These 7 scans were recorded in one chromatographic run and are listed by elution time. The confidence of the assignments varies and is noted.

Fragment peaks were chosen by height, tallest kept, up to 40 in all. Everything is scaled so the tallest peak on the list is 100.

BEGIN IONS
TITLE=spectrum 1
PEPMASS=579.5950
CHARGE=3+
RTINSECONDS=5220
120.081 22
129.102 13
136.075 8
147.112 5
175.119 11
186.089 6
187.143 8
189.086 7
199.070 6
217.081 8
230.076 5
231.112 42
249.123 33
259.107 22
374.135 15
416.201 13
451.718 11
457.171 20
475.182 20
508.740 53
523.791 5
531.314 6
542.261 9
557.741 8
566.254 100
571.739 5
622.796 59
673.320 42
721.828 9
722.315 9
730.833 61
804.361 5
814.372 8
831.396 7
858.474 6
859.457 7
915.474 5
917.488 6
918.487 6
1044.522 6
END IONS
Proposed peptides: {"EFDTIDNAP(+15.99)EERER": "70%"}
Explained peaks: 175.119 [y1 +R] | 831.396 [y6] | 416.201 [y6^2] | 451.718 [y7^2 +A] | 508.740 [y8^2 +N] | 566.254 [y9^2 +D] | 622.796 [y10^2 +I] | 673.320 [y11^2 +T] | 730.833 [y12^2 +D] | 804.361 [y13^2 +F] | 814.372 [y6-NH3] | 557.741 [y9-NH3^2] | 721.828 [y12-H2O^2] | 722.315 [y12-NH3^2] | 259.107 [b2-H2O] | 374.135 [b3-H2O] | 475.182 [b4-H2O] | 249.123 [a2] | 189.086 [internal-DT-CO] | 199.070 [internal-DT-H2O] | 217.081 [internal-DT] | 230.076 [internal-DN] | 120.081 [immonium F]

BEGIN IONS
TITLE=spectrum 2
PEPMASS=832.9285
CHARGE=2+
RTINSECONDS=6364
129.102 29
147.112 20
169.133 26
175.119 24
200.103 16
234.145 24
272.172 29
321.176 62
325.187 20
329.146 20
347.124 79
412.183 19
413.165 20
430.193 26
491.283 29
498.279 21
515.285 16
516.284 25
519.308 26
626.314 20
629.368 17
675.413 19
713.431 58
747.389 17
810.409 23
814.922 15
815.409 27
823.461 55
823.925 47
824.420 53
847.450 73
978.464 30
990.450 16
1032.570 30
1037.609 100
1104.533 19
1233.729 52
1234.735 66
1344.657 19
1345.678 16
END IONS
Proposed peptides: {"GNSSSSLK(+57.02)GDLAGISSK": "75%"}
Explained peaks: 147.112 [y1 +K] | 234.145 [y2 +S] | 321.176 [y3 +S] | 491.283 [y5 +GI] | 675.413 [y7 +LA] | 847.450 [y9 +GD] | 1032.570 [y10 +K(+57.02)] | 747.389 [y15^2] | 990.450 [b10] | 1344.657 [b14] | 129.102 [y1-H2O] | 823.925 [precursor-H2O^2] | 824.420 [precursor-NH3^2]

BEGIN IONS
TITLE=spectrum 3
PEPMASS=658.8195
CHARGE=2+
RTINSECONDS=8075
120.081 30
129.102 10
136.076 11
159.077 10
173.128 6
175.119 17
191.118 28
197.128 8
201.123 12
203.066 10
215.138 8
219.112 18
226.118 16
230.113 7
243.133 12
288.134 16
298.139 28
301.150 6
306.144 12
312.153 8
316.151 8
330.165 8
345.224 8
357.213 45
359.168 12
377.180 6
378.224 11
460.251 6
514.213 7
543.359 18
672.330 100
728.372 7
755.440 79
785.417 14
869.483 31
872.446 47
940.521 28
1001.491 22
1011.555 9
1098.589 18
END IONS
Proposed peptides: {"EVDLMQDVNPR with an M+1 precursor": "40%", "LTMGWNGPGIDR": "20%"}
More than one peptide fits the precursor and some of the fragments.
Explained peaks, assuming the first: 175.119 [y1 +R] | 728.372 [y6] | 201.123 [a2] | 316.151 [a3]

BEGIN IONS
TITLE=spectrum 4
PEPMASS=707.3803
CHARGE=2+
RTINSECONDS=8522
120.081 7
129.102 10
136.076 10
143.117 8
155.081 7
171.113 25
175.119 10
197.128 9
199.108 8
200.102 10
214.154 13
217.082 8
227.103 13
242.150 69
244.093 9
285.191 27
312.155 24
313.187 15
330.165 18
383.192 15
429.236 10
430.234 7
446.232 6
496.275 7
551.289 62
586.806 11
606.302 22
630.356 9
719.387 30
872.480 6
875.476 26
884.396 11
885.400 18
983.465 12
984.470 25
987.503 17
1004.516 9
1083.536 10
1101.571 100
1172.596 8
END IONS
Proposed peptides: {"KP(+15.99)DPAAVLSLC(+57.02)AR": "30%"}
Explained peaks: 175.119 [y1 +R] | 606.302 [y5] | 719.387 [y6 +L] | 586.806 [y11^2] | 242.150 [b2 +KP(+15.99)] | 496.275 [b10-NH3^2] | 214.154 [a2]

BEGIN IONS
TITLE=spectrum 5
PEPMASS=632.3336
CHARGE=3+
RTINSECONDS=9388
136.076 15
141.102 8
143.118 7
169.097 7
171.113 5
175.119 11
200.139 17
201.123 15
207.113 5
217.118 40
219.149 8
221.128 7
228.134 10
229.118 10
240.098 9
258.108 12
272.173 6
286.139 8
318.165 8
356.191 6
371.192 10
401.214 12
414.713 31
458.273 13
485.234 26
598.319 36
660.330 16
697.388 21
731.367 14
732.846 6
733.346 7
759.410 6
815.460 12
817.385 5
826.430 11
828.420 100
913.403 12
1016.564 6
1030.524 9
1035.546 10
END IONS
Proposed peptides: {"(+57.02)-AVQELVEQLPASDSVPR": "75%"}
Explained peaks: 175.119 [y1 +R] | 272.173 [y2 +P] | 458.273 [y4 +SV] | 660.330 [y6 +SD] | 731.367 [y7 +A] | 828.420 [y8 +P] | 414.713 [y8^2] | 228.134 [b2 +(+57.02)-AV] | 356.191 [b3 +Q] | 485.234 [b4 +E] | 598.319 [b5 +L] | 697.388 [b6 +V] | 826.430 [b7 +E] | 221.128 [y4-NH3^2] | 200.139 [a2] | 141.102 [internal-PA-CO] | 169.097 [internal-PA] | 201.123 [internal-VE-CO] | 229.118 [internal-VE] | 240.098 [internal-QE-H2O] | 258.108 [internal-QE] | 371.192 [internal-QEL]

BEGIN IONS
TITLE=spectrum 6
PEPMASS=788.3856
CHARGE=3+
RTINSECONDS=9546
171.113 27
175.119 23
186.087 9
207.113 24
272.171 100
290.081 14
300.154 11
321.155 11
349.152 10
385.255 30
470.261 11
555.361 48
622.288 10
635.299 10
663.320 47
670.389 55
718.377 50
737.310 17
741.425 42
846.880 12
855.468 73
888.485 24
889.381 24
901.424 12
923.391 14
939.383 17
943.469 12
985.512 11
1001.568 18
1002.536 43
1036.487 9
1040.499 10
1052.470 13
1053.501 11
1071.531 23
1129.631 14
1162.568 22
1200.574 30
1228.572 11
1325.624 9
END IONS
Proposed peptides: {"VAEGLKTEDGAEC(+57.02)FNAN(+0.98)GLIPR with an M+1 precursor": "90%"}
Explained peaks: 175.119 [y1 +R] | 272.171 [y2 +P] | 385.255 [y3 +I] | 555.361 [y5 +GL] | 670.389 [y6 +N(+0.98)] | 741.425 [y7 +A] | 855.468 [y8 +N] | 1002.536 [y9 +F] | 1162.568 [y10 +C(+57.02)] | 171.113 [b2 +VA] | 300.154 [b3 +E] | 470.261 [b5 +GL] | 943.469 [b9] | 1071.531 [b11 +GA] | 1200.574 [b12 +E] | 846.880 [b16^2] | 985.512 [y9-NH3] | 186.087 [internal-NA] | 290.081 [internal-EC(+57.02)]

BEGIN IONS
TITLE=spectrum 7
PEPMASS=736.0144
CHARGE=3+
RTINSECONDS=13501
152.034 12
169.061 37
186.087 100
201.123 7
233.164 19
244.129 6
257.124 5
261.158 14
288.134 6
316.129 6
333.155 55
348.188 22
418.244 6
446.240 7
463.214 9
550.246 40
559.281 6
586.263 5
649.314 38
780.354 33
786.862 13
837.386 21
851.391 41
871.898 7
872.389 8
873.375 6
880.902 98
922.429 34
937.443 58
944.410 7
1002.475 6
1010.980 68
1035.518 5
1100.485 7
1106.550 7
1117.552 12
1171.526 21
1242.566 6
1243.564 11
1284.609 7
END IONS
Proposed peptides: {"GQFISTSEIDALAAMVSDSNK + a sodium ion in place of a proton (+21.982 Da) (site open)": "90%"}
Explained peaks: 261.158 [y2 +NK] | 348.188 [y3 +S] | 463.214 [y4 +D] | 550.246 [y5 +S] | 649.314 [y6 +V] | 780.354 [y7 +M] | 851.391 [y8 +A] | 922.429 [y9 +A] | 1035.518 [y10 +L] | 1106.550 [y11 +A] | 1243.564 [y12 +D(+21.98)] | 786.862 [y15^2 +SEI] | 837.386 [y16^2 +T] | 880.902 [y17^2 +S] | 937.443 [y18^2 +I] | 1010.980 [y19^2 +F] | 186.087 [b2 +GQ] | 333.155 [b3 +F] | 446.240 [b4 +I] | 1100.485 [b10] | 1171.526 [b11 +A] | 1284.609 [b12 +L] | 244.129 [y2-NH3] | 871.898 [y17-H2O^2] | 872.389 [y17-NH3^2] | 169.061 [b2-NH3] | 316.129 [b3-NH3] | 418.244 [a4] | 201.123 [internal-IS]

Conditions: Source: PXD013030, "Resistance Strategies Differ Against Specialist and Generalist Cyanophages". The sample: organism: Synechococcus; treatment: cyanophage infection. Digestion of the proteins employed trypsin. Spectra were recorded on Q Exactive using HCD fragmentation.